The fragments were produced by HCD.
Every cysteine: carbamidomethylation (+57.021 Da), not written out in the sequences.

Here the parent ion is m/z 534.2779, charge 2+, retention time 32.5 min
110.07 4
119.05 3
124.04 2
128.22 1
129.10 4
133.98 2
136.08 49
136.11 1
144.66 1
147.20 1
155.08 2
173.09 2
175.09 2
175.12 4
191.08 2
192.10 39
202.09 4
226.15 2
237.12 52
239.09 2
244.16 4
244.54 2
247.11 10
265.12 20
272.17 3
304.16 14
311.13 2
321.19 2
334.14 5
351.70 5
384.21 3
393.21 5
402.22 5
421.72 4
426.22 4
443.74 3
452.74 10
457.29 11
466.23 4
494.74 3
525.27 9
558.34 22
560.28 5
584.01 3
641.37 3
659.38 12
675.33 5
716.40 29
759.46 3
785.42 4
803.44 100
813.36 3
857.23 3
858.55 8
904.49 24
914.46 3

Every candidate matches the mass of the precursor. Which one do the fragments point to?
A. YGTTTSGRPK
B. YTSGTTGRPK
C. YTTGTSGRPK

Select B (YTSGTTGRPK).

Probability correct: 99%
Ions assigned: y2 (244.16); y4 (457.29); y5 (558.34); y6 (659.38); y7 (716.40); y8 (803.44); y8(2+) (402.22); y9 (904.49); y9(2+) (452.74); b2 (265.12); y1-H2O (129.10); y2-H2O (226.15); y6-H2O (641.37); y6-H2O(2+) (321.19); y8-H2O (785.42); y8-H2O(2+) (393.21); y9-H2O(2+) (443.74); b2-H2O (247.11); b3-H2O (334.14); a2 (237.12); parent-H2O(2+) (525.27); Imm-Y (136.08)